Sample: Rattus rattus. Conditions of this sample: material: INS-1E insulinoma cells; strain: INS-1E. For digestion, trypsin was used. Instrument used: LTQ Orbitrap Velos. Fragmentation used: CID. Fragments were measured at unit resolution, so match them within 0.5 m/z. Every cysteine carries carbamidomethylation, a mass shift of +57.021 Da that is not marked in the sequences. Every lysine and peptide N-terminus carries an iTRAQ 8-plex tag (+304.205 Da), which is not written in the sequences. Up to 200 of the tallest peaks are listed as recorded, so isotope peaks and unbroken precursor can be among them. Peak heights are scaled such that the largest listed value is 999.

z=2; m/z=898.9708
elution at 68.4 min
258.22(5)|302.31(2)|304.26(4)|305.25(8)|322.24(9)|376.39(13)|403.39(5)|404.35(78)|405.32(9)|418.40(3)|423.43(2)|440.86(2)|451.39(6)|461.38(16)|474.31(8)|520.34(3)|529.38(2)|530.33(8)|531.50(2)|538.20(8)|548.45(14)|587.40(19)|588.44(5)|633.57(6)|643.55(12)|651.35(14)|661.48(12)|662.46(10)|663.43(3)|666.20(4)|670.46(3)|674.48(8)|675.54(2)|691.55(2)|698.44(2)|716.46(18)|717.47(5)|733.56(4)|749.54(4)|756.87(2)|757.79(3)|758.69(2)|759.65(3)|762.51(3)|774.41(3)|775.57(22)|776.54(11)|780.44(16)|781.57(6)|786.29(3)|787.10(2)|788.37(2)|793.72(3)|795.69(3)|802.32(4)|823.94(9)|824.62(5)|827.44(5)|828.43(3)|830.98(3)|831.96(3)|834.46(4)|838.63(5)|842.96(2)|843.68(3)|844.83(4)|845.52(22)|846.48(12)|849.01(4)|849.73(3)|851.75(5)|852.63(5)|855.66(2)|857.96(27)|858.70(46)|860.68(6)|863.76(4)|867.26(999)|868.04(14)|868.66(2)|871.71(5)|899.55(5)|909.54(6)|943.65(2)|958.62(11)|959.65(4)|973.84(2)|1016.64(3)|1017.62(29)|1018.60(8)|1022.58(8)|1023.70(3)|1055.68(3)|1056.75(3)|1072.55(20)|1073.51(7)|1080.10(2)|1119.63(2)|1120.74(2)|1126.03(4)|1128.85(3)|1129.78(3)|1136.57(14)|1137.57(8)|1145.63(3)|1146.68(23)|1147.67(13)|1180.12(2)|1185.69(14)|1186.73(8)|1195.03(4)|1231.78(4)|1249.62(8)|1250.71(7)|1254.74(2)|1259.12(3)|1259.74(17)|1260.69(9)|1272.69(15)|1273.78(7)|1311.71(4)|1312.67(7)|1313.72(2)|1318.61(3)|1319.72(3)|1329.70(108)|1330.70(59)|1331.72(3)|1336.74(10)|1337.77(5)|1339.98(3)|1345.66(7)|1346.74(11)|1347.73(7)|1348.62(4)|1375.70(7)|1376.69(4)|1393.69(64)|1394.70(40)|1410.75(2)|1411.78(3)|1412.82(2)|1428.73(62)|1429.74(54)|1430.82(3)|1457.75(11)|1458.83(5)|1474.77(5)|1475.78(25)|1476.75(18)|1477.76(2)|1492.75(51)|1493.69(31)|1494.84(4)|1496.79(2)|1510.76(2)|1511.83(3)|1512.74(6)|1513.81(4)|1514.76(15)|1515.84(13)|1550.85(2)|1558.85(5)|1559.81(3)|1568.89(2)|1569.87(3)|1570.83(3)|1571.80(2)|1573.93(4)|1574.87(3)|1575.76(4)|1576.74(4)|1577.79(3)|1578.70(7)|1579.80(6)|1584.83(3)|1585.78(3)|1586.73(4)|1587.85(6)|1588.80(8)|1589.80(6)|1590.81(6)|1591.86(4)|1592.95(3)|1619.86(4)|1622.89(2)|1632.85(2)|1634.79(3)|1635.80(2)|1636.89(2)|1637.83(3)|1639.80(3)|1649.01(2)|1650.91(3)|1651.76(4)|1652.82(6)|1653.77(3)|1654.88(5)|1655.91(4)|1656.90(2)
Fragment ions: y12 at 1393.69, b1 at 404.35, b5 at 775.57, b7 at 1017.62, b8 at 1146.68, b11 at 1475.78, b10-NH3 at 1329.70, b1 13C at 405.32, b5 13C at 776.54, b7 13C at 1018.60, b8 13C at 1147.67, b10-NH3 13C at 1330.70, y12 13C at 1394.70, b11 13C at 1476.75
Candidates:
- VGSLNLEELSEM(ox)R - firm
Calculated mass: 1795.9293 Da | Mass error: -1.2 ppm | Share of listed intensity explained: 18% | Protein: Protein OS-9 (Os9, Q5RKH6)